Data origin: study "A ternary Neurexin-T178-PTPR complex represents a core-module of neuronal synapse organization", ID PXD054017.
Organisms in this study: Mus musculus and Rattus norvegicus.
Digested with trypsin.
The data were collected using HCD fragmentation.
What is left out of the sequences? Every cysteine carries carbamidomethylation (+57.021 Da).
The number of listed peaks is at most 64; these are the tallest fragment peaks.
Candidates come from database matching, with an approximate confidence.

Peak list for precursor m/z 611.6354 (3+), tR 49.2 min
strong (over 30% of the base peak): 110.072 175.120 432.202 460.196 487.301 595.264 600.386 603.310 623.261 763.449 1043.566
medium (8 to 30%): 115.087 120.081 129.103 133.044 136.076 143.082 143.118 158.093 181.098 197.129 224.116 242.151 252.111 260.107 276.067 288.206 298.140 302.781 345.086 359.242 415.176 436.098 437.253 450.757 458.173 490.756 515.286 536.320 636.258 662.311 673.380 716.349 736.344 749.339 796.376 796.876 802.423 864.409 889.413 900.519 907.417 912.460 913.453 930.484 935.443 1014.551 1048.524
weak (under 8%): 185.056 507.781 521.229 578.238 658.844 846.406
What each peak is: {"175.120": "y1 +R", "437.253": "y3 +YV", "536.320": "y4 +V", "673.380": "y5 +H", "802.423": "y6 +E", "930.484": "y7 +Q", "1043.566": "y8 +L", "658.844": "y10^2 +CI", "796.376": "y12^2 +CD", "143.082": "b2 +AA", "242.151": "b3 +V", "158.093": "y1-NH3", "913.453": "y7-NH3", "115.087": "a2", "436.098": "internal CDC", "110.072": "immonium H", "133.044": "immonium C(cam)", "136.076": "immonium Y", "796.876": "y12^2 M+1"}
First choice: AAVCDCILQEHVYVR (99%)
Molecular formula: C78H125N23O24S2
Mass error: +7.3 ppm
Share of listed intensity explained: 32%
Protein: Mitochondrial ribosomal protein S30 (Mrps30, A0A8I6AUY4)
Location: 136-150
Species: Rattus norvegicus
Stretches of unproven order: C4-D5, C6-I7, Y13-V14
Further peaks fit a co-eluting peptide: KGTDIM(+15.99)YTGTLDCWR (3+), giving b5 515.286, y3 521.229, y4 636.258, y5 749.339, y7 907.417